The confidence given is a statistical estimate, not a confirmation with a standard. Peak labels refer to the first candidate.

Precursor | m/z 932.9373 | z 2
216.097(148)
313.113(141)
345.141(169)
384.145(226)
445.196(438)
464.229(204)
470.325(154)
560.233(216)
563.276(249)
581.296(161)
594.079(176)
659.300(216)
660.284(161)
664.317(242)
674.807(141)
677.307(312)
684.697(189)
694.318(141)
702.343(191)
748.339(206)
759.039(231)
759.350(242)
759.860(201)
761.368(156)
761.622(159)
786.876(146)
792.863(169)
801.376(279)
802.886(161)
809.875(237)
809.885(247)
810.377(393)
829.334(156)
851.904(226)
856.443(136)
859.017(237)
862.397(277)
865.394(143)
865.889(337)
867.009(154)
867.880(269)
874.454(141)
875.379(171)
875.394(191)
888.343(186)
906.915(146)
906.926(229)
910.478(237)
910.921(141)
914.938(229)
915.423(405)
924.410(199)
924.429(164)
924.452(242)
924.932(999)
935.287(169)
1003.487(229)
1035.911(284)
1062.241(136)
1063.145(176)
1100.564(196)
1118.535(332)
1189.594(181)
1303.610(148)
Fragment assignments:
345.141	int(NTE)
445.196	y4-NH3
563.276	y5
659.300	y6-H2O
660.284	y6-NH3
677.307	y6
702.343	b12++
748.339	y7
759.350	b13++
761.368	b6
801.376	b14-NH3++
809.875	b14++
810.377	b14++ 13C
856.443	b7-H2O
862.397	y8
865.394	b15-H2O++
865.889	b15-NH3++
874.454	b7
924.429	parent-NH3++
1003.487	b8
Assignment: EFQREALENANTNTEV
P(correct): 0.99
Alternatives: nothing close
PTMs: none
Molecular formula: C77H121N23O31
Mass error: +0.1 ppm
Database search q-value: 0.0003
Protein match: Charged multivesicular body protein 4b (Chmp4b, Q9D8B3)
Position in protein: 90-105
Species: Mus musculus
Measured neutral mass: 1863.860 Da
Stretches of unproven order: E1-A6, E15-V16

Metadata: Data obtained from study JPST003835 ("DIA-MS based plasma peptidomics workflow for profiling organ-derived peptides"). The sample originates from Mus musculus. Experimental condition: material: muscle; extract: endogenous peptide extract. Digestion: none; peptides measured without protease treatment. Acquisition was done on timsTOF HT.